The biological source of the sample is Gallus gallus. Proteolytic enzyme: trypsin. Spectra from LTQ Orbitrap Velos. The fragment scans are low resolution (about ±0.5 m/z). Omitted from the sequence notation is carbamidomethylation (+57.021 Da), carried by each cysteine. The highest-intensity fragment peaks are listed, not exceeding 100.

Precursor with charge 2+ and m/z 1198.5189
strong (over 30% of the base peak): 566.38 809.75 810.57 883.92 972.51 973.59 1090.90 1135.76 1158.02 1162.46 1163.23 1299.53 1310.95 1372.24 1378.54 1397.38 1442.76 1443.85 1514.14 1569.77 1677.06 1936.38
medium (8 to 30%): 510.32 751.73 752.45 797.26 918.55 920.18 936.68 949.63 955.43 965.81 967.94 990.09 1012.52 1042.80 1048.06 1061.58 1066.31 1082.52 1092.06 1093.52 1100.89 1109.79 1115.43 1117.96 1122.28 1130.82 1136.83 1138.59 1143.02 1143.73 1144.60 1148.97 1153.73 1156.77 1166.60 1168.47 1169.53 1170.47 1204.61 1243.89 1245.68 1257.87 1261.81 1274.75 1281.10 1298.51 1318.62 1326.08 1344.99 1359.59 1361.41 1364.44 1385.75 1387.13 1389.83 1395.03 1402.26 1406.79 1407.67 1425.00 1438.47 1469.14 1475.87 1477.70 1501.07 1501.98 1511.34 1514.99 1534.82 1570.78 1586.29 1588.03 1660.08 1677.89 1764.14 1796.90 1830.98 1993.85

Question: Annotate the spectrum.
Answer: [(566.38, "y_4"), (752.45, "y_5"), (809.75, "y_6"), (972.51, "y_7"), (1135.76, "y_8"), (1385.75, "y_10"), (1442.76, "y_11"), (1514.14, "y_12"), (1677.06, "y_13"), (1764.14, "y_14"), (1261.81, "b_13"), (1588.03, "b_15"), (1830.98, "b_17"), (1993.85, "b_18"), (936.68, "b_10-H2O"), (1406.79, "b_14-H2O"), (1569.77, "b_15-H2O"), (810.57, "y_6 M+1"), (973.59, "y_7 M+1"), (1136.83, "y_8 M+1"), (1443.85, "y_11 M+1"), (1514.99, "y_12 M+1"), (1570.78, "b_15-H2O M+1"), (1677.89, "y_13 M+1")]

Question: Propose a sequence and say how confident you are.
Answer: ITCSGGGSYAGSYYYGWYQQK
Reliability: almost certain